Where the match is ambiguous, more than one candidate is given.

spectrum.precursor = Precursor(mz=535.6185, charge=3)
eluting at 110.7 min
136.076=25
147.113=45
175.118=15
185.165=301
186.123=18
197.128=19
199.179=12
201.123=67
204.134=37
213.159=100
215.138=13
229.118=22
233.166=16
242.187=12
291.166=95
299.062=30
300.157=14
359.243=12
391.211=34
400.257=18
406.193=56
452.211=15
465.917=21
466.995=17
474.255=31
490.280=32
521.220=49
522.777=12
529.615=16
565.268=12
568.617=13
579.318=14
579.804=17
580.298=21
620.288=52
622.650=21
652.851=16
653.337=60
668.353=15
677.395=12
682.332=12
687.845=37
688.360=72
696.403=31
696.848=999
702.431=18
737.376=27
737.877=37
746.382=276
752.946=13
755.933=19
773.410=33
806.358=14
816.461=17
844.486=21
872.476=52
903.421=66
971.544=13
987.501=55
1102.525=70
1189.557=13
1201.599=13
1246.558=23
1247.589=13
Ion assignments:
147.113,y1 +K
204.134,y2 +G
291.166,y3 +S
406.193,y4 +D
521.220,y5 +D
620.288,y6 +V
903.421,y8 +PW
452.211,y8++
579.804,y10++ +RV
653.337,y11++ +F
696.848,y12++ +S
746.382,y13++ +V
213.159,b2 +IV
702.431,b6
186.123,y2-H2O
687.845,y12-H2O++
737.376,y13-H2O++
185.165,a2
529.615,precursor-H2O+++
197.128,int(VP)
391.211,int(SFR)
490.280,int(VSFR)
737.877,y13-H2O++ 13C
Peptide: IVSFRVPWVDDSGK [confident, 99%]
Mods: none
Monoisotopic mass: 1603.8358 Da
Explained intensity: 72%
Cleavages seen: 11 of 13
Protein: Glutamate dehydrogenase (ABID13_005335, A0A3E2V723)
Location: 58-71
Taxon: Enterocloster citroniae

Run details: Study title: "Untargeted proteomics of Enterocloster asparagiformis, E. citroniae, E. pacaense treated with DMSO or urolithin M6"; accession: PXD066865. Sample conditions: material: cell lysate; treatment: vehicle (DMSO); time: 4 h. Digestion was done with trypsin. Note that the instrument was Orbitrap Fusion.